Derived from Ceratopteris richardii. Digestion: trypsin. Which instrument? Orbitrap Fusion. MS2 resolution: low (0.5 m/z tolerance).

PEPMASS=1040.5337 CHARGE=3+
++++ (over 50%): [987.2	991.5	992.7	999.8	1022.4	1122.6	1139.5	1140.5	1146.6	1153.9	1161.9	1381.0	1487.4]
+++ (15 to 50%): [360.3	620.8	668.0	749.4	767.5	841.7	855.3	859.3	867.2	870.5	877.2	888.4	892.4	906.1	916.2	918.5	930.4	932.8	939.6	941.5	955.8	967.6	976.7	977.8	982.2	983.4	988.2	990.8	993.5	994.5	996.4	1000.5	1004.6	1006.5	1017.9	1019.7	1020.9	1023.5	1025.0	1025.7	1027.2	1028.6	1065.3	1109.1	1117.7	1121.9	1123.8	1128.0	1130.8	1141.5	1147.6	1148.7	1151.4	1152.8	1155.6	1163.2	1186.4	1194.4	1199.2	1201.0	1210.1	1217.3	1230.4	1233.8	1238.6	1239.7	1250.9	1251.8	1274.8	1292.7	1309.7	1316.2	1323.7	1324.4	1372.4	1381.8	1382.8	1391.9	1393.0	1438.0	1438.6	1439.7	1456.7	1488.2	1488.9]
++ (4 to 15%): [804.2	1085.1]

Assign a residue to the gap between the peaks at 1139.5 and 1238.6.
gap=99.1; residue=valine (V); residue mass=99.1

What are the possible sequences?
SLEKPLVGNLAPDFEAEAVFDQEFINVK (prob. 0.99)

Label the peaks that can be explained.
- y3, 360.3
- b13++, 668.0
- y6, 749.4
- b7, 767.5
- b16++, 841.7
- b17++, 906.1
- b18++, 941.5
- b19++, 991.5
- y17++, 999.8
- b11, 1122.6
- b11 M+1, 1123.8
- y9, 1139.5
- y10, 1238.6
- y10 M+1, 1239.7
- b23++, 1250.9
- y11, 1309.7
- b24++, 1324.4
- b25++, 1381.0
- b26++, 1438.0
- y12, 1438.6
- y12 M+1, 1439.7
- b27++, 1487.4

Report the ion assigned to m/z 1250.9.
The ion at m/z 1250.9 is b23++, corresponding to the first 23 residues (SLEKPLVGNLAPDFEAEAVFDQE), charge 2+.

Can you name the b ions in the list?
b7, b11, b13, b16, b17, b18, b19, b23, b24, b25, b26 and b27.

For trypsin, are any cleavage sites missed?
No missed cleavages.